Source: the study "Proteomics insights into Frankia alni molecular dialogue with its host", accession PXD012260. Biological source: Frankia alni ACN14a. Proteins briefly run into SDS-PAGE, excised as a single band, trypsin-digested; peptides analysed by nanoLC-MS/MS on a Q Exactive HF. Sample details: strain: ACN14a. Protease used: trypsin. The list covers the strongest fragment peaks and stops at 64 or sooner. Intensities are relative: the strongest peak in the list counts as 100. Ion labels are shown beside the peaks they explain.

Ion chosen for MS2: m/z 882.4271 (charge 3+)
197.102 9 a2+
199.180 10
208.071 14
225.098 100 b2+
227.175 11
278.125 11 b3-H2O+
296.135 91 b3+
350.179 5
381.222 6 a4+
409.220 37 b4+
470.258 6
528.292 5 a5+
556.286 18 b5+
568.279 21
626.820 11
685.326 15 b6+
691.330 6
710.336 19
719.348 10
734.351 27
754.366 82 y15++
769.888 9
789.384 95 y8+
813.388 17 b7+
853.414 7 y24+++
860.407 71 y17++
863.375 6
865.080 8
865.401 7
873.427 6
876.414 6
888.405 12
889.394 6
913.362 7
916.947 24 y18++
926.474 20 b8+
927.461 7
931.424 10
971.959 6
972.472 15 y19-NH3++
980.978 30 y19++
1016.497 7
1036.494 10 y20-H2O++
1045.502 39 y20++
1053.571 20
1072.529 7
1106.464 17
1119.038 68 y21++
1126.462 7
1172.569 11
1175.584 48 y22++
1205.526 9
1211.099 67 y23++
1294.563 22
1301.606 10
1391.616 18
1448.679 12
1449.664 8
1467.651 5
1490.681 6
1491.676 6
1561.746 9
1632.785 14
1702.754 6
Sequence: SHALFEQLPDGGYAVRDPGSTNGTR
Est. probability: 0.90
Not ruled out: n/a
Chemical formula: C113H173N35O39; Intensity explained: 67%; Bonds covered: 10 of 24; Protein match: FHA domain-containing protein (FRAAL6520, Q0RBP1); Protein's organism: Frankia alni; Order not shown by the fragments: P9-D10, G11-D17, P18-R25